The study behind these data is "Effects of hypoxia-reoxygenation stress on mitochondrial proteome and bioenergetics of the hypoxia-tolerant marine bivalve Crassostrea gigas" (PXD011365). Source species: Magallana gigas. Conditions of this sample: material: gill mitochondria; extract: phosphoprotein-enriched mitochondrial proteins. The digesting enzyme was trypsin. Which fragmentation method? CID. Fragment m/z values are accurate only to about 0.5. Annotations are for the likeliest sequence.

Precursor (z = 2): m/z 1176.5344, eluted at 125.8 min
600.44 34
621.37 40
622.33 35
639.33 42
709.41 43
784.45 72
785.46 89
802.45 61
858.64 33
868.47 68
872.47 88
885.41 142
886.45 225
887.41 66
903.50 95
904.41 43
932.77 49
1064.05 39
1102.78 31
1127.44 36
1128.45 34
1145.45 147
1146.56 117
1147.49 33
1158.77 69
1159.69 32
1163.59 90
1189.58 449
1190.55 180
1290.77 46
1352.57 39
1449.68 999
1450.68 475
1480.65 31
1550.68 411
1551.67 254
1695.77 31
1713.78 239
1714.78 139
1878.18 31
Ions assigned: b5-H2O (621.37); b5 (639.33); y7 (709.41); b6-H2O (784.45); b6-NH3 (785.46); b6 (802.45); y8 (872.47); b7-H2O (885.41); b7-NH3 (886.45); b7-NH3 iso1 (887.41); b7 (903.50); b7 iso1 (904.41); b9-H2O (1145.45); b9 (1163.59); y11 (1189.58); y11 iso1 (1190.55); y12 (1352.57); y13 (1449.68); y13 iso1 (1450.68); b12 (1480.65); y14 (1550.68); y14 iso1 (1551.67); y15-H2O (1695.77); y15 (1713.78); y15 iso1 (1714.78)
Possible sequences:
1. FLNTYYTPYPGYYFSGDGAR	90%
Elemental formula: C113H146N24O32; Calculated monoisotopic mass: 2351.0535 Da; Intensity explained: 87%; Backbone bonds with an ion: 7 of 19; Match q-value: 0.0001; Precursor neutral mass: 2351.054 Da; Stretches of unproven order: F1-Y5, P10-Y12, F14-R20